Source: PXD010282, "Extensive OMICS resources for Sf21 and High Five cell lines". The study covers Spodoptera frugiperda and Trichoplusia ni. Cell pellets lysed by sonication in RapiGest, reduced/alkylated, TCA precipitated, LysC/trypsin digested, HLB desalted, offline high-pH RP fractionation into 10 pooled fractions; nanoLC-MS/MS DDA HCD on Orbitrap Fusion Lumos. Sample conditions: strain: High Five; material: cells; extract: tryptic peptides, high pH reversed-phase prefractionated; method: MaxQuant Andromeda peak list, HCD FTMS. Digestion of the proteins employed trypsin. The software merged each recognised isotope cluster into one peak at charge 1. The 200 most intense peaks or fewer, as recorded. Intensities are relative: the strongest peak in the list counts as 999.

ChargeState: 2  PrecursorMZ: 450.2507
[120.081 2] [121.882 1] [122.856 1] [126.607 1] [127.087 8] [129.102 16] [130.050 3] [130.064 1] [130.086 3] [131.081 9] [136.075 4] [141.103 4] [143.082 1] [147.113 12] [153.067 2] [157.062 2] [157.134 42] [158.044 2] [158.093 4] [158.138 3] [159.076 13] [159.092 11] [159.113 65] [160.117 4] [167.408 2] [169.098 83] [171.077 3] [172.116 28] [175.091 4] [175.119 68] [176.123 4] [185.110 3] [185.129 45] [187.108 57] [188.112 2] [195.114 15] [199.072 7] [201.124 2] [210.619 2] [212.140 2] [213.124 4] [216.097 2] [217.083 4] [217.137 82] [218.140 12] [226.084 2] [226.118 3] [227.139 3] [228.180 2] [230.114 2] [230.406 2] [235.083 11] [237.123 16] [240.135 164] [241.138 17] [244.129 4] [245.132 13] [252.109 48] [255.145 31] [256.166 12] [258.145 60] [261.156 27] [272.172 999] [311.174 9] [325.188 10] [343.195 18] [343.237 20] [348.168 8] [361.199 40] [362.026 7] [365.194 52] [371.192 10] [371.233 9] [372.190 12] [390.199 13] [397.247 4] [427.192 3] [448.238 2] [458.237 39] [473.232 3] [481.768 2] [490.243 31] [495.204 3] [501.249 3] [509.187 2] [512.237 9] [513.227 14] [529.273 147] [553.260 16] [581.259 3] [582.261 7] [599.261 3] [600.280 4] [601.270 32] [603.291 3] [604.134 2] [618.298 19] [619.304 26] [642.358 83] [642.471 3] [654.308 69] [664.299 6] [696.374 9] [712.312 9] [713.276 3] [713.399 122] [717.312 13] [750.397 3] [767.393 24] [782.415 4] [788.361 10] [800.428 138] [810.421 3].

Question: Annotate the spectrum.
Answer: 272.172 y2, 240.135 b3-H2O, 529.273 y5, 800.428 y8, 713.399 y7, 169.098 b2-H2O, 642.358 y6, 175.119 y1, 159.113 a2, 258.145 b3, 187.108 b2, 185.129 int AL, 157.134 int AL-CO, 458.237 y4, 255.145 y2-NH3, 343.237 a4, 241.138 b3-H2O 13C, 159.076 int SA, 256.166 int ALA, 371.192 int LAAD, 131.081 int SA-CO, 696.374 y7-NH3, 371.233 b4, 782.415 y8-H2O, 158.093 y1-NH3, 176.123 y1 13C, 160.117 a2 13C, 158.138 int AL-CO 13C, 188.112 b2 13C, 143.082 int AA

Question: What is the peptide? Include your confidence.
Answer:
1. VSALAADPR, very strong

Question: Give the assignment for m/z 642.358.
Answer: Identity of m/z 642.358: y6 - the last 6 residues (LAADPR), charge 1+.

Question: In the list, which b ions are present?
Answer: b2, b3 and b4.

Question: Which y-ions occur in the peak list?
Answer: y1, y2, y4, y5, y6, y7 and y8.

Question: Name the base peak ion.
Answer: The ion at m/z 272.172 is y2, corresponding to the last 2 residues (PR), charge 1+.